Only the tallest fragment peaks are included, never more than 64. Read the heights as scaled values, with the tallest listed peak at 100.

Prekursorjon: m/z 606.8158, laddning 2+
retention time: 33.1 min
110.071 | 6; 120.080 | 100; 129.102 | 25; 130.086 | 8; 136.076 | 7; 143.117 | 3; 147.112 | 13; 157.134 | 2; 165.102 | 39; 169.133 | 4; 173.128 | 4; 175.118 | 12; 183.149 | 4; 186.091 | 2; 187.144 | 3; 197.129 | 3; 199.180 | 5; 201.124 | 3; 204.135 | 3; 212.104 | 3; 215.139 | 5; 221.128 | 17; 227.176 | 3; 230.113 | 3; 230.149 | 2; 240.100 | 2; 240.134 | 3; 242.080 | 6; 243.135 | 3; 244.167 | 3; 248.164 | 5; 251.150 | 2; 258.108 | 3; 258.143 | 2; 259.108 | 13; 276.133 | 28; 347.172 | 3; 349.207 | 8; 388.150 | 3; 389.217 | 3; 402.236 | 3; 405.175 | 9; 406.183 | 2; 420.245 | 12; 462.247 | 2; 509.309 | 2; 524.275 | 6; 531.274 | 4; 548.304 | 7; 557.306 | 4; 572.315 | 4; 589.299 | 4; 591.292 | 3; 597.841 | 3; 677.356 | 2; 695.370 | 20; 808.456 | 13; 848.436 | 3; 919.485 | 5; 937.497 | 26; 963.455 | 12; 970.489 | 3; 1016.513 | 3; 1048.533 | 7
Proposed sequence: FQEIFQATTK (prob. 99%)
Calculated monoisotopic mass: 1211.6186 Da | Intensity explained: 64% | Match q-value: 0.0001 | Neutral mass: 1211.617 Da | Residues the ladder does not order: F1-Q2
Peak identities: [(120.080, "imm. F"), (129.102, "y1-H2O"), (130.086, "y1-NH3"), (147.112, "y1"), (215.139, "int(EI-CO)"), (230.113, "int(QE-CO)"), (230.149, "y2-H2O"), (243.135, "int(EI)"), (258.108, "int(QE)"), (259.108, "b2-NH3"), (276.133, "b2"), (347.172, "int(FQA)"), (349.207, "y3"), (388.150, "b3-NH3"), (389.217, "int(IFQ)"), (402.236, "y4-H2O"), (405.175, "b3"), (420.245, "y4"), (524.275, "y9-H2O^2"), (531.274, "y5-NH3"), (548.304, "y5"), (677.356, "y6-H2O"), (695.370, "y6"), (808.456, "y7"), (919.485, "y8-H2O"), (937.497, "y8"), (1048.533, "y9-NH3")]

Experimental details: The proteins underwent trypsin digestion. Instrument = Orbitrap Exploris 480; fragmentation = HCD.